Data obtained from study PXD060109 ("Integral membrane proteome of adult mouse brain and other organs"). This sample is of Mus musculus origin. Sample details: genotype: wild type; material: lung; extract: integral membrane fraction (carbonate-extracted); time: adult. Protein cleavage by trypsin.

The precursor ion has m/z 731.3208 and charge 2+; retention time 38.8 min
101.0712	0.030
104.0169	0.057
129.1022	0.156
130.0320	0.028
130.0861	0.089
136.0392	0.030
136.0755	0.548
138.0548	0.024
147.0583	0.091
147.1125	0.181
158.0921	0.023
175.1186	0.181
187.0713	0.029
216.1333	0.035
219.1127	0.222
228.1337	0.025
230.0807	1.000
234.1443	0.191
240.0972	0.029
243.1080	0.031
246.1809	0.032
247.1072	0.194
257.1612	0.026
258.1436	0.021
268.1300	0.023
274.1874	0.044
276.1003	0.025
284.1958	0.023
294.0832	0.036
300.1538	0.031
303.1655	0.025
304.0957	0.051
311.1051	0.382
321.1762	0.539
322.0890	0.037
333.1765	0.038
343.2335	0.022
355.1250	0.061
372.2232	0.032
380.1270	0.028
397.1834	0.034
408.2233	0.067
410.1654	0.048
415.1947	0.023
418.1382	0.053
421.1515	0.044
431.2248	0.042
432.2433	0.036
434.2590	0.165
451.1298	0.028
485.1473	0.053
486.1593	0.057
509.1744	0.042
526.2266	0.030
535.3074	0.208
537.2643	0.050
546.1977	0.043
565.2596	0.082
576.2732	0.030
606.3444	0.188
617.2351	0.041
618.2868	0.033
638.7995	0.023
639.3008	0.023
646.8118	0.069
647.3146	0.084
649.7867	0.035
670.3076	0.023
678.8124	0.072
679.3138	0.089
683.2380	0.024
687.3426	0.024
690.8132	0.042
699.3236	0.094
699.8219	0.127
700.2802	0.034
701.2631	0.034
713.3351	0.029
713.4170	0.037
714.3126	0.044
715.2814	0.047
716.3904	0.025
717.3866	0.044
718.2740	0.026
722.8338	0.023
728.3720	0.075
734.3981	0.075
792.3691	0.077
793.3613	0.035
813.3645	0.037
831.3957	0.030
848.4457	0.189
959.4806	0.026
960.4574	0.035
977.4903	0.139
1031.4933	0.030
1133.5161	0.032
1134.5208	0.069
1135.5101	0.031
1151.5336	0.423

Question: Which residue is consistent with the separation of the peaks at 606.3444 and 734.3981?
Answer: The interval measures 128.0537 and matches glutamine (Q), residue mass 128.0586.

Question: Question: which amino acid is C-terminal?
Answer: K (lysine).

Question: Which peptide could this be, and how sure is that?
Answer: YM(ox)C(pam)ENQATISSK
Posterior probability: 90%

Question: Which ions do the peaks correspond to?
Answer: imm Y (136.08), y3 (321.18), y10 (1151.53), b2 (311.11), y5 (535.31), b2-CH4SO (247.11), y2 (234.14), y8 (848.45), y6 (606.34), y1 (147.11), y4 (434.26), y1-H2O (129.10), y9 (977.49), parent-CH4SO++ isotope (699.82), parent-CH4SO++ (699.32), y1-NH3 (130.09), y7 (734.40), b3 (485.15), internal C(pam)EN (418.14), internal C(pam)E (304.10), b3-CH4SO (421.15), internal C(pam)ENQ (546.20), internal M(ox)C(pam) (322.09), y9-NH3 (960.46), y11++ (649.79), y2-H2O (216.13), y10-H2O (1133.52), internal NQ (243.11), imm Q (101.07), y10++ (576.27), internal M(ox)C(pam)E (451.13), y9-H2O (959.48), y3-H2O (303.17), internal C(pam)E-CO (276.10), y7-H2O (716.39), internal NQAT (415.19)

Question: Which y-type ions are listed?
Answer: y1, y2, y3, y4, y5, y6, y7, y8, y9, y10 and y11.

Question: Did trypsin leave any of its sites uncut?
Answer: There are none.

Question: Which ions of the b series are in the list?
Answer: b2 and b3.

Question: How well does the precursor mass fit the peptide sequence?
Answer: Theory gives m/z 731.3211; the error is then -0.4 ppm.